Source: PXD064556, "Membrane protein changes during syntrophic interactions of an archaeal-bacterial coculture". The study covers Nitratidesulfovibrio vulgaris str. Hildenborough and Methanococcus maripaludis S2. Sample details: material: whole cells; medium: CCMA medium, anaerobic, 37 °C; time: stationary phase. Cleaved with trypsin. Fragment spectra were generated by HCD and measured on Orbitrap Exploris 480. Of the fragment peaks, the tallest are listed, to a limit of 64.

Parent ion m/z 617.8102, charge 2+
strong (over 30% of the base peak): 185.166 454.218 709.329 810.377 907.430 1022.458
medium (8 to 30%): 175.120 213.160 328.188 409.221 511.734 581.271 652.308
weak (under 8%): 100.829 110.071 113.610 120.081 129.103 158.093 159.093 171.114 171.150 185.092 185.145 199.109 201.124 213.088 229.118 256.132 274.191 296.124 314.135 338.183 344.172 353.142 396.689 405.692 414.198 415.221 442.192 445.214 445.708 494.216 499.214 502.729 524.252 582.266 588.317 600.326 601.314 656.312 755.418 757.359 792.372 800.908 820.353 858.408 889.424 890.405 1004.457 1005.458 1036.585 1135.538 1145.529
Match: VLDPTGAGDAYR (confident, 99%)
Mods: none; Molecular formula: C53H83N15O19; Theoretical neutral mass: 1233.5990 Da; Precursor mass error: +5.6 ppm; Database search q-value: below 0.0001; From protein: Carbohydrate kinase, PfkB family (DVU_0988, Q72DE1); Residues: 244-255; Protein's organism: Nitratidesulfovibrio vulgaris; Residues the ladder does not order: none
Annotated peaks:
- 907.430: y9
- 454.218: y9++
- 1022.458: y10
- 185.166: a2
- 709.329: y7
- 810.377: y8
- 213.160: b2
- 581.271: y5
- 328.188: b3
- 409.221: y3
- 175.120: y1
- 652.308: y6
- 511.734: y10++
- 171.114: internal-PT-CO
- 199.109: internal-PT
- 185.092: internal-DP-CO
- 201.124: internal-LD-CO
- 229.118: internal-LD
- 396.689: y8-H2O++
- 314.135: internal-DPT
- 889.424: y9-H2O
- 213.088: internal-DP
- 445.214: y9-H2O++
- 1135.538: y11
- 502.729: y10-H2O++
- 405.692: y8++
- 792.372: y8-H2O
- 524.252: y4
- 445.708: y9-NH3++
- 296.124: internal-DPT-H2O
- 338.183: y2
- 256.132: internal-PTG
- 158.093: y1-NH3
- 499.214: internal-PTGAGD
- 890.405: y9-NH3